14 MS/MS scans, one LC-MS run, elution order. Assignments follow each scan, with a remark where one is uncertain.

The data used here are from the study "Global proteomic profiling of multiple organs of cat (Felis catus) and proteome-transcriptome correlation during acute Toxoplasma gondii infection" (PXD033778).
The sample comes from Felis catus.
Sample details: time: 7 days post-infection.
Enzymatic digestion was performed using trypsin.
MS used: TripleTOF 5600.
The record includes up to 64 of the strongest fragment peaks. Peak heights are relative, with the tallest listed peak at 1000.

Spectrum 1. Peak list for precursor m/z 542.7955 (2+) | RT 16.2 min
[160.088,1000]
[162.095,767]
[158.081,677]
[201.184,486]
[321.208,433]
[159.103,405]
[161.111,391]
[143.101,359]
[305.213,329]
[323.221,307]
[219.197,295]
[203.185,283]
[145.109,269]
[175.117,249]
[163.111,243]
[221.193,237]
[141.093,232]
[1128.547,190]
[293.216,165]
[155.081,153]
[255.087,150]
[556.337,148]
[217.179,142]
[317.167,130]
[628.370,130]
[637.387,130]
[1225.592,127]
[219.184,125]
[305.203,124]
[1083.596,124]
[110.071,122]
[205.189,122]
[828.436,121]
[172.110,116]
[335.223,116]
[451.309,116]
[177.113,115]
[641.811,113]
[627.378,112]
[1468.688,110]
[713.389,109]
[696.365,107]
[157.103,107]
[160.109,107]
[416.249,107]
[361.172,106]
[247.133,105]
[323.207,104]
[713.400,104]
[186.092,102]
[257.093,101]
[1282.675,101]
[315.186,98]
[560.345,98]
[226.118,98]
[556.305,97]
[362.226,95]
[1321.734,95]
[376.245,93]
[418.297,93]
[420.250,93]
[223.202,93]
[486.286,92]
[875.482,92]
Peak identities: no ion series assigned
Likeliest peptide: unassigned
Neutral mass: 1083.576 Da

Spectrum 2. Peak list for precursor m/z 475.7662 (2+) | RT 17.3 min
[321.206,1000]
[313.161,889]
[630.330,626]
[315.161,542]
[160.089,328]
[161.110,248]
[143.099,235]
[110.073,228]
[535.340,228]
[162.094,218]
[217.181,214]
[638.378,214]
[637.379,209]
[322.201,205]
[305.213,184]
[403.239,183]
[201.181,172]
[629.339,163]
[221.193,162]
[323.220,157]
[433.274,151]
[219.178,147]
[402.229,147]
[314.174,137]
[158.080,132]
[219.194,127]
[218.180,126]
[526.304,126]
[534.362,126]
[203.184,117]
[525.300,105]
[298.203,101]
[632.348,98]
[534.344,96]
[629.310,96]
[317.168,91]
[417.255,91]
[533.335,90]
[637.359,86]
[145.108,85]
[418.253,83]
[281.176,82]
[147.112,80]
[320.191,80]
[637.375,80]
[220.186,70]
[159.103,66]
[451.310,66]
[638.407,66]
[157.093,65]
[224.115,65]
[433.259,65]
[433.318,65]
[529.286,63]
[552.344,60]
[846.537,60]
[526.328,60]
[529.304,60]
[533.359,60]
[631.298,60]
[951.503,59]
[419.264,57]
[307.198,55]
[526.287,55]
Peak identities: no ion series assigned
Likeliest peptide: unknown
Neutral mass: 949.518 Da

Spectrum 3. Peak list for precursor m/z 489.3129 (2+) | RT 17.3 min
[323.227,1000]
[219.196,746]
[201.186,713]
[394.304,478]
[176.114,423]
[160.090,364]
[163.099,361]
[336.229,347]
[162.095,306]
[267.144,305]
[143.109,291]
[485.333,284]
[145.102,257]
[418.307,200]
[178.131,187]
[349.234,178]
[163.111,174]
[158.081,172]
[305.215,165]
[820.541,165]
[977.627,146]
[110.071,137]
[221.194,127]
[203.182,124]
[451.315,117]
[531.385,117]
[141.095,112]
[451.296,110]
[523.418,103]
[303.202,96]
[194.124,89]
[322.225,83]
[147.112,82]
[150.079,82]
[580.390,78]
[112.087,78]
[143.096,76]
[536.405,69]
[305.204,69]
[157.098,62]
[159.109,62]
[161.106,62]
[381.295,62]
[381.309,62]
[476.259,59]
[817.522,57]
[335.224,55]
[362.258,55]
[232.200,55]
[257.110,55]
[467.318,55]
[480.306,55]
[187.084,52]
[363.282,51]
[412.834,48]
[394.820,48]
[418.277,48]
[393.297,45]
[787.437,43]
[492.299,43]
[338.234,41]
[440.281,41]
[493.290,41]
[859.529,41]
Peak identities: no ion series assigned
Likeliest peptide: no peptide assigned
Neutral mass: 976.611 Da

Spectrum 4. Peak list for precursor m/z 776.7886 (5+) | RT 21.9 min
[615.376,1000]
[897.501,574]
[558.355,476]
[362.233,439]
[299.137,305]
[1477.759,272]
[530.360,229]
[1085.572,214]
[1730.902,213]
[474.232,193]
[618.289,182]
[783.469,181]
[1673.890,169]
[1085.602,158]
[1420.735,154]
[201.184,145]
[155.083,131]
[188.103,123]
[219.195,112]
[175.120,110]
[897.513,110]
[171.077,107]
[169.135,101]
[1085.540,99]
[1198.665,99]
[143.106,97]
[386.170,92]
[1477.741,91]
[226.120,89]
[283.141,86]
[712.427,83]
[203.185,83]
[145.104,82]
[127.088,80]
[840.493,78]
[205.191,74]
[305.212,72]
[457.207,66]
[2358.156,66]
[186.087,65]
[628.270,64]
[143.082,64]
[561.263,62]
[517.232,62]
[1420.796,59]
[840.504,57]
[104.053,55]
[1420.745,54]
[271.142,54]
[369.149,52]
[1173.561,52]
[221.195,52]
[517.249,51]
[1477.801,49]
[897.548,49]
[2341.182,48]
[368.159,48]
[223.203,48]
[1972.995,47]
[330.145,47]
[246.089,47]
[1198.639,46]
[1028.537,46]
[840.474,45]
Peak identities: no ion series assigned
Likeliest peptide: no reliable match
Neutral mass: 3878.907 Da

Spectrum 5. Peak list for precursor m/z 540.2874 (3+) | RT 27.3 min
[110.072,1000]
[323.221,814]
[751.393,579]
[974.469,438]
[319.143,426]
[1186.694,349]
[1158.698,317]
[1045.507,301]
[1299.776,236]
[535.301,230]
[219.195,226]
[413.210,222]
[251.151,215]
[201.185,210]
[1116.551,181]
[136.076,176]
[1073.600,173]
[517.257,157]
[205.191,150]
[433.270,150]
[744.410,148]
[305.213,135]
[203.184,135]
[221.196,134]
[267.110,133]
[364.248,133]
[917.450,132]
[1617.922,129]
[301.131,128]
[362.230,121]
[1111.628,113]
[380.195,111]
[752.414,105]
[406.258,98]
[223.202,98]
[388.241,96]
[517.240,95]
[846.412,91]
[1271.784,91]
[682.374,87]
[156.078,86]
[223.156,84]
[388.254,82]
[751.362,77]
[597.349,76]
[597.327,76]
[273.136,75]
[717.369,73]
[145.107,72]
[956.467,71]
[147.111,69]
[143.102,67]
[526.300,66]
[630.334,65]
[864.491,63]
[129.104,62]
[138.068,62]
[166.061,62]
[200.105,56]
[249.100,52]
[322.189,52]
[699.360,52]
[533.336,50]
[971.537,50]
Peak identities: no ion series assigned
Likeliest peptide: not identified
Neutral mass: 1617.840 Da

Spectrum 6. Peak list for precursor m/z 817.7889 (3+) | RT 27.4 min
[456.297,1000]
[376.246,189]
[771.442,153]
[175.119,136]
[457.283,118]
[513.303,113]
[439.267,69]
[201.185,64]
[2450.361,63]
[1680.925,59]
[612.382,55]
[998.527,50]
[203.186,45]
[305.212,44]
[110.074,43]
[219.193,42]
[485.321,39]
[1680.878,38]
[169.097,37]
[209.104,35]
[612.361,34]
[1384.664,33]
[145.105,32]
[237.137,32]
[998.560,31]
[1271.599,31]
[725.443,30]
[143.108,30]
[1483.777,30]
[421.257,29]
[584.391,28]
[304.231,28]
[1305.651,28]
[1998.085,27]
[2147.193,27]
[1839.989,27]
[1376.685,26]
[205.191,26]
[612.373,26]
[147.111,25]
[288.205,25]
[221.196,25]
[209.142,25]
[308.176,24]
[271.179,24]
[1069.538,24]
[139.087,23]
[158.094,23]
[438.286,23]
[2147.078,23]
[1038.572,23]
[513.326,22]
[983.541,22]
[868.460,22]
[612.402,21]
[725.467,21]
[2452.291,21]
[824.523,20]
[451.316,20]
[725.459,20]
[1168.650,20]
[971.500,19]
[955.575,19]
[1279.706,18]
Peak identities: no ion series assigned
Likeliest peptide: not identified
Neutral mass: 2450.345 Da

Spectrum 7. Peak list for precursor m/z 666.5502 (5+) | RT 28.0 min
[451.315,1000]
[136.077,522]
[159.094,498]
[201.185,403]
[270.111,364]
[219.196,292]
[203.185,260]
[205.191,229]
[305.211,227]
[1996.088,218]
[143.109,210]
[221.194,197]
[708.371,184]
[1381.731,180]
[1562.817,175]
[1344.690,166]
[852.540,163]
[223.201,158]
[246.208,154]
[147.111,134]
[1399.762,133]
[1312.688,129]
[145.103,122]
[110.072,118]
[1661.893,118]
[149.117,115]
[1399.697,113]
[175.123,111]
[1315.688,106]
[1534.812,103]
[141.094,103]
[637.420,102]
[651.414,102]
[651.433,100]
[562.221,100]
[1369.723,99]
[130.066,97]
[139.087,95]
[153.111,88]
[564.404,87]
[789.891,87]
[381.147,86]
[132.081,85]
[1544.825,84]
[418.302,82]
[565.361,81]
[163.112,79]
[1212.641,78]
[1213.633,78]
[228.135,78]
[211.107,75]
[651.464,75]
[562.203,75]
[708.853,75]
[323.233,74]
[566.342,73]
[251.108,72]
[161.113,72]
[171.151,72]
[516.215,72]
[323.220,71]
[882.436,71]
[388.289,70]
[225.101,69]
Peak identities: y(1) +K[iTRAQ8plex] at 451.315; y(2) +I at 564.404; y(3) +S at 651.433; b(2) +[iTRAQ8plex]-K[iTRAQ8plex]D at 852.540; b(6) at 1213.633; b(7) +V at 1312.688; b(8) +S at 1399.762; b(9) +Y at 1562.817; b(10) +V at 1661.893; b(8)-H2O at 1381.731; b(9)-H2O at 1544.825; a(9) at 1534.812; int PGD at 270.111; Y immonium at 136.077; whole tag at 305.211
Likeliest peptide: [iTRAQ8plex]-K[iTRAQ8plex]DGSC[Carbamidomethyl]GVSYVVQEPGDYEVSIK[iTRAQ8plex], 0.90
Modifications: an iTRAQ 8-plex tag on the N-terminus, an iTRAQ 8-plex tag on K1, carbamidomethylation on C5 and an iTRAQ 8-plex tag on K22
Neutral mass: 3327.715 Da
Residues the ladder does not order: K1-D2, G3-G6, V11-V19

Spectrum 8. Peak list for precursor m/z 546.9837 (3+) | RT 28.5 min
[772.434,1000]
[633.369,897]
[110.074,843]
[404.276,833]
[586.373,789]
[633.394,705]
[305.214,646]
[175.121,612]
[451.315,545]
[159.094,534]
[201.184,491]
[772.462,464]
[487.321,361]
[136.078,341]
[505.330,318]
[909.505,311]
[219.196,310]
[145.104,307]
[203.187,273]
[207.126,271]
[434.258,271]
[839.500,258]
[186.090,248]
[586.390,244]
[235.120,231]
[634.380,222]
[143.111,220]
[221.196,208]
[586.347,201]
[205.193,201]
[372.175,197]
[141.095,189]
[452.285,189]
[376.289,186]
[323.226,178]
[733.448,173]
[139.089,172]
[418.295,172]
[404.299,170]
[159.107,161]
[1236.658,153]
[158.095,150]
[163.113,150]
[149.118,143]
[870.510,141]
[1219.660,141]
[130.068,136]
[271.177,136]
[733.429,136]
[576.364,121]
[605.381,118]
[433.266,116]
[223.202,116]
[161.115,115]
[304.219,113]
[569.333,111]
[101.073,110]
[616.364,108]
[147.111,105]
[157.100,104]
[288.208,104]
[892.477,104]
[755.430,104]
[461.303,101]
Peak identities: y(1) +R at 175.121; y(2) +L at 288.208; y(5) +GQL at 586.373; y(6) +W at 772.434; y(7) +H at 909.505; b(1) +[iTRAQ8plex]-V at 404.276; b(2) +T at 505.330; b(3) +A at 576.364; b(4) +G at 633.394; b(6)++ +PH at 434.258; y(1)-NH3 at 158.095; y(2)-NH3 at 271.177; y(5)-NH3 at 569.333; y(6)-NH3 at 755.430; y(7)-NH3 at 892.477; b(2)-H2O at 487.321; a(1) at 376.289; int GQ at 186.090; int PH-CO at 207.126; int PH at 235.120; Q immonium at 101.073; H immonium at 110.074; W immonium at 159.094; whole tag at 305.214
Likeliest peptide: [iTRAQ8plex]-VTAGPHWGQLLR, 0.99
Modifications: an iTRAQ 8-plex tag on the N-terminus
Neutral mass: 1637.929 Da
Residues the ladder does not order: G8-L10

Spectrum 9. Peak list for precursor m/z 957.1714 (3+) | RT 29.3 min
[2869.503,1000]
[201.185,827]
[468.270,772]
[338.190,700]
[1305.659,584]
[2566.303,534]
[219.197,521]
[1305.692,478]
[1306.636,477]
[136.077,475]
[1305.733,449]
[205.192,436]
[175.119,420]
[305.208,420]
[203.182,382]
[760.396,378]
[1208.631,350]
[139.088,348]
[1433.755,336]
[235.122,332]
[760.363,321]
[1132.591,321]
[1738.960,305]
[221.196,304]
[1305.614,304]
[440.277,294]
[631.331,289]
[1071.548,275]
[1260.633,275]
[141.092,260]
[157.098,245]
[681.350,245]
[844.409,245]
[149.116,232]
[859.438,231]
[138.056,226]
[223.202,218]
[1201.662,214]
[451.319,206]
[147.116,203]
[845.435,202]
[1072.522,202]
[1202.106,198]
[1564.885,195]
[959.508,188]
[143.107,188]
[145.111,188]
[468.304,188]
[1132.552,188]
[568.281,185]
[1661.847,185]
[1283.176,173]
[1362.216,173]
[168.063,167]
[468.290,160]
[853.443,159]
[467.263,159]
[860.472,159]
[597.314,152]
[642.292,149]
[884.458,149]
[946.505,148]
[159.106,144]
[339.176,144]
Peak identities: y(1) +R at 175.119; y(4) +TEY at 568.281; y(5) +L at 681.350; y(6) +Y at 844.409; y(8) +LN at 1071.548; y(10) +PH at 1305.659; b(1) +[iTRAQ8plex]-Y at 468.270; b(2) +Y at 631.331; b(3) +E at 760.396; b(4) +V at 859.438; b(7) +SAD at 1132.552; y(11)-H2O++ at 860.472; a(1) at 440.277; precursor at 2869.503; Y immonium at 136.077
Likeliest peptide: [iTRAQ8plex]-YYEVSADK[iTRAQ8plex]PHLNYLTEYR, 0.99
Modifications: an iTRAQ 8-plex tag on the N-terminus and an iTRAQ 8-plex tag on K8
Neutral mass: 2868.492 Da
Residues the ladder does not order: S5-D7, P9-H10, L11-N12, T15-Y17

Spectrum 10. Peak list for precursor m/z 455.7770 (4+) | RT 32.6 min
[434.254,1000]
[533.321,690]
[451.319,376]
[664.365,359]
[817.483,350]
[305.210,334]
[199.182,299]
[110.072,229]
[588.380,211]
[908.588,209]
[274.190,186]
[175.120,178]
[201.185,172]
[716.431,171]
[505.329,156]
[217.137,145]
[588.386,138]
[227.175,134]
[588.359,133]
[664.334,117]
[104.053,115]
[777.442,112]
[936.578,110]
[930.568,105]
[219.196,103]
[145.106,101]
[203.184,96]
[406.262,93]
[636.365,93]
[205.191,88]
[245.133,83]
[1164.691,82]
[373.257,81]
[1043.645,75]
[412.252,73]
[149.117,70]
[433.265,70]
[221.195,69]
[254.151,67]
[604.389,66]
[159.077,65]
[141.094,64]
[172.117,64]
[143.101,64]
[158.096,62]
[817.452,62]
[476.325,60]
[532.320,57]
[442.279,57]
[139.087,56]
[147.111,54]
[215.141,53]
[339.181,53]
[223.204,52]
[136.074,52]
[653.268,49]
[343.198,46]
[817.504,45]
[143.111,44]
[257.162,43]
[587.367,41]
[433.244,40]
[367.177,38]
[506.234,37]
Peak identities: y(1) +K[iTRAQ8plex] at 451.319; y(2) +H at 588.380; y(4) +GA at 716.431; y(5) +T at 817.483; y(6) +I at 930.568; y(7) +L at 1043.645; b(1) +[iTRAQ8plex]-E at 434.254; b(2) +V at 533.321; b(3) +M at 664.365; b(4) +I at 777.442; a(1) at 406.262; a(2) at 505.329; a(3) at 636.365; int TG at 159.077; int IL-CO at 199.182; int MI-CO at 217.137; int IL at 227.175; int MI at 245.133; int ITGA at 343.198; M immonium at 104.053; H immonium at 110.072; whole tag at 305.210
Likeliest peptide: [iTRAQ8plex]-EVMILITGAHK[iTRAQ8plex], 0.99
Modifications: an iTRAQ 8-plex tag on the N-terminus and an iTRAQ 8-plex tag on K11
Neutral mass: 1819.079 Da
Residues the ladder does not order: G8-A9

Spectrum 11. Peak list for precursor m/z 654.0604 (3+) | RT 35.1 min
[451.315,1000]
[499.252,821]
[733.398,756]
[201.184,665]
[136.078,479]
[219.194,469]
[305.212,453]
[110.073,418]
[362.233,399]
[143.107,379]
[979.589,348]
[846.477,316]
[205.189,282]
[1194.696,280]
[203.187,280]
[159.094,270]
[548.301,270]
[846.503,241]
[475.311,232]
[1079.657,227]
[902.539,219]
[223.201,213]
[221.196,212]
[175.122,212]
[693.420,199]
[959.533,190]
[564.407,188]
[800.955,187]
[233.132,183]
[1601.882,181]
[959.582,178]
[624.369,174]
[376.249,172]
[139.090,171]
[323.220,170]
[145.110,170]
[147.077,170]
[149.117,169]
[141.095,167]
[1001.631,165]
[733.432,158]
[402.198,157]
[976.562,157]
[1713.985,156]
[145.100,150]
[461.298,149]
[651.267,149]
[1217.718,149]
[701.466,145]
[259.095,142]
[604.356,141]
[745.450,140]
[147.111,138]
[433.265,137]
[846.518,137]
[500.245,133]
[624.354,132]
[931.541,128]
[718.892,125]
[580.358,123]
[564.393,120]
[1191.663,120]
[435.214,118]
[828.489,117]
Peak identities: y(1) +K[iTRAQ8plex] at 451.315; y(2) +L at 564.407; y(3) +H at 701.466; y(6) +GGS at 902.539; b(1) +[iTRAQ8plex]-G at 362.233; b(2) +L at 475.311; b(3) +E at 604.356; b(4) +E at 733.398; b(5) +L at 846.477; b(6) +L at 959.582; b(5)-H2O at 828.489; H immonium at 110.073; whole tag at 305.212
Likeliest peptide: [iTRAQ8plex]-GLEELLVGGSHLK[iTRAQ8plex], 0.99
Modifications: an iTRAQ 8-plex tag on the N-terminus and an iTRAQ 8-plex tag on K13
Neutral mass: 1959.159 Da
Residues the ladder does not order: G8-S10

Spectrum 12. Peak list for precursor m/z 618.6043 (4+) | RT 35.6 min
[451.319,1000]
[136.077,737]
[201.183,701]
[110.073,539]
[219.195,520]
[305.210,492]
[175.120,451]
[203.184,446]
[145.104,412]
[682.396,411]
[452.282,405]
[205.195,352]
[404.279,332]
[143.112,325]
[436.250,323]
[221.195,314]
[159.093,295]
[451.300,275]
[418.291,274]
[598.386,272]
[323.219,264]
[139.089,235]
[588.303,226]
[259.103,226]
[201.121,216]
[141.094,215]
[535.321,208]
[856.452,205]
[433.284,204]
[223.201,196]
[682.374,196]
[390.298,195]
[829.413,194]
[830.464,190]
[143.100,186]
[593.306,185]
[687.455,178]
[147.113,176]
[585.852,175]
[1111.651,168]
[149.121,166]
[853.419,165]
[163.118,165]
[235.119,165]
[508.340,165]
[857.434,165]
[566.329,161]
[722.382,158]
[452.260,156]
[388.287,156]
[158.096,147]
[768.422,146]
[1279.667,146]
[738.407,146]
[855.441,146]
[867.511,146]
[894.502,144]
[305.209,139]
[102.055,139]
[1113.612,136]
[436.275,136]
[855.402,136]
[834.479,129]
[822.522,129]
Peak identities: no ion series assigned
Likeliest peptide: not identified
Neutral mass: 2470.388 Da

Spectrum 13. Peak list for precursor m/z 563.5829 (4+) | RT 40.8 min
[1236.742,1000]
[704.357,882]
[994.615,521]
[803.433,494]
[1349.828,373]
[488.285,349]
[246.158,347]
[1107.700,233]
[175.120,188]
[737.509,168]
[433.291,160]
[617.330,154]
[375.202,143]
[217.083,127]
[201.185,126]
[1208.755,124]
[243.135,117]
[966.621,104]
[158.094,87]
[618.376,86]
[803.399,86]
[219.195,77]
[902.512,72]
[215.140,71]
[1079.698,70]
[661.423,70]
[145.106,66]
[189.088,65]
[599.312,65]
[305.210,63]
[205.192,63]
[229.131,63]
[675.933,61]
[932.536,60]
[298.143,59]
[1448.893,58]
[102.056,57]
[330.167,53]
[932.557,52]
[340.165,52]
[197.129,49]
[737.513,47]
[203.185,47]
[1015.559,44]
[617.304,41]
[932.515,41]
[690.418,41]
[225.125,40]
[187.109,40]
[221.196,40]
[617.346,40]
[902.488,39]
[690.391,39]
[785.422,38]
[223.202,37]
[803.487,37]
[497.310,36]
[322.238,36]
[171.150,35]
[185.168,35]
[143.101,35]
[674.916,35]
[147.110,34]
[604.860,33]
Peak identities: y(1) +R at 175.120; y(2) +A at 246.158; y(3) +E at 375.202; y(4) +L at 488.285; y(5) +E at 617.330; y(6) +S at 704.357; y(7) +V at 803.433; y(8) +V at 902.488; b(1) +[iTRAQ8plex]-K[iTRAQ8plex] at 737.513; b(2)++ +Q at 433.291; b(3) +E at 994.615; b(4) +L at 1107.700; b(5) +E at 1236.742; b(6) +L at 1349.828; b(7) +V at 1448.893; y(1)-NH3 at 158.094; y(2)-NH3 at 229.131; y(5)-H2O at 599.312; y(7)-H2O at 785.422; a(3) at 966.621; a(5) at 1208.755; int VS at 187.109; int SE-CO at 189.088; int EL-CO at 215.140; int SE at 217.083; int EL-H2O at 225.125; int EL at 243.135; int SEL at 330.167; E immonium at 102.056
Likeliest peptide: [iTRAQ8plex]-K[iTRAQ8plex]QELELVVSELEAR, 0.99
Modifications: an iTRAQ 8-plex tag on the N-terminus and an iTRAQ 8-plex tag on K1
Neutral mass: 2250.302 Da
Residues the ladder does not order: none

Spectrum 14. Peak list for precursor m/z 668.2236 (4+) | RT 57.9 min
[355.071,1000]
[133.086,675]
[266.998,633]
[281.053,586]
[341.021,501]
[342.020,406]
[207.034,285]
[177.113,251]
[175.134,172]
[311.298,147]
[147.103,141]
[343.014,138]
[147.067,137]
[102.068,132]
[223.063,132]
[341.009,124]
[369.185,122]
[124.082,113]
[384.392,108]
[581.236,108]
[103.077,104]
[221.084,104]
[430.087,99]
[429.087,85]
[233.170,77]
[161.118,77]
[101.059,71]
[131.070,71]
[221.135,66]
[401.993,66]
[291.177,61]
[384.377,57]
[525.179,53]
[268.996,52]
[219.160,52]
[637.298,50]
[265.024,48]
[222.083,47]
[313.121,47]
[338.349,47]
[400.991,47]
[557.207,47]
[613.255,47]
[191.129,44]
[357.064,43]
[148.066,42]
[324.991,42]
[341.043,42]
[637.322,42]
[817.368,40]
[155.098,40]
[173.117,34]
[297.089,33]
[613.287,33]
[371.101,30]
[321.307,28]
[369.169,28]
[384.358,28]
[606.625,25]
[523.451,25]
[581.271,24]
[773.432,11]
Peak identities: no ion series assigned
Likeliest peptide: no confident match
Neutral mass: 2668.865 Da